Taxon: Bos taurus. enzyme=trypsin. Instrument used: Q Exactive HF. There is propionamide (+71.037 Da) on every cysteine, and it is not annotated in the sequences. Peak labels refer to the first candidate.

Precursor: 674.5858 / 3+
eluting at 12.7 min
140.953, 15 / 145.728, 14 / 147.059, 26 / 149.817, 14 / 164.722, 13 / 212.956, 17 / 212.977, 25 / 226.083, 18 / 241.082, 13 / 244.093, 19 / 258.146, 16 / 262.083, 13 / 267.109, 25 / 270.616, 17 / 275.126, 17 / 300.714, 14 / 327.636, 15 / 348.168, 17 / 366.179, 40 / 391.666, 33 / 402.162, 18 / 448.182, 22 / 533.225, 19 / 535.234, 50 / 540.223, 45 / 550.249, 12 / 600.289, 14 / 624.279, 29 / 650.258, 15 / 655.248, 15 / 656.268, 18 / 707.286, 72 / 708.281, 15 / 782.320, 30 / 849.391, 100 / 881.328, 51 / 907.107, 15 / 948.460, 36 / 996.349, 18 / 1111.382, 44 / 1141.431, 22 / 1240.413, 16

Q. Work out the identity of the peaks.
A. y_5 535.234 | y_6 +D 650.258 | y_7 +G 707.286 | y_8 +C 881.328 | y_9 +D 996.349 | y_10 +D 1111.382 | y_11 +E 1240.413 | b_2 +HE 267.109 | b_3 +V 366.179 | b_4 +C 540.223 | b_4(2+) 270.616 | b_5(2+) +N 327.636 | b_6 +Q 782.320 | b_6(2+) 391.666 | b_9 +EDD 1141.431 | y_2-H2O 258.146 | b_3-H2O 348.168

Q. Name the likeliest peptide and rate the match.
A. HEVCNQEDDCGDGSDEK (confidence 99%)

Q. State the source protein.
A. Low-density lipoprotein receptor-related protein 2 (LRP2, F1N6H1), residues 3897 to 3913.

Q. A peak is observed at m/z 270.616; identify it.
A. At m/z 270.616: b_4(2+), corresponding to the first 4 residues (HEVC), charge 2+.